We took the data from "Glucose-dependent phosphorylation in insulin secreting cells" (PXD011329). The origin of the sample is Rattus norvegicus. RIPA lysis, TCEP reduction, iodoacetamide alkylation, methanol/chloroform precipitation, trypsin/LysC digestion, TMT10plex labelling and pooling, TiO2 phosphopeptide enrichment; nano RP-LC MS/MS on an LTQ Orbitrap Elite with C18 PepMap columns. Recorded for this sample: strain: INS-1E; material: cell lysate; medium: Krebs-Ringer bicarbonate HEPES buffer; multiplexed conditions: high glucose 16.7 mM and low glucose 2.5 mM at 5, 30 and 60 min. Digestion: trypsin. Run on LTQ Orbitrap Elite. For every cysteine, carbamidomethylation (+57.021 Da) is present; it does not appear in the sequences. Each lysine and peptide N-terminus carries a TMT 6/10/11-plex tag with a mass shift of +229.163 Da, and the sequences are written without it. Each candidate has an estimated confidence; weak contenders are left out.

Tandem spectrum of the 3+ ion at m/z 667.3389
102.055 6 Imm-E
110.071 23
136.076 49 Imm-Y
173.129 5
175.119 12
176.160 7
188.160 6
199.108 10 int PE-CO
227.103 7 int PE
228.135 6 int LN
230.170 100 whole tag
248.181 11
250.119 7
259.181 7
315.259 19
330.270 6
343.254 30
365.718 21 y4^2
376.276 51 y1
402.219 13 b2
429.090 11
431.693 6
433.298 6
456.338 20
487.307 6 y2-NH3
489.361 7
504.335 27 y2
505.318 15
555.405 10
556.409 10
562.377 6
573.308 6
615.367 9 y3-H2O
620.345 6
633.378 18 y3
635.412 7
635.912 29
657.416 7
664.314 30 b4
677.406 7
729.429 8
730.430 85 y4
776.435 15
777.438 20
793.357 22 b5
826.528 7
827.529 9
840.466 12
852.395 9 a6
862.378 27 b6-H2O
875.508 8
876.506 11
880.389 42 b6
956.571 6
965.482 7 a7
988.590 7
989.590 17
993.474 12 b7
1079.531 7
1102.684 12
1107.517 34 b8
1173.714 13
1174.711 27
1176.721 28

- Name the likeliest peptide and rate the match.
  GDFDESLNYPEQK
Chance of being right: 99%
Runners-up: -

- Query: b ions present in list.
  b2, b4, b5, b6, b7 and b8.

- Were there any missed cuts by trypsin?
  None were missed.

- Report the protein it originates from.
  Vacuolar protein sorting-associated protein 29 (Vps29, B2RZ78), residues 61 to 73.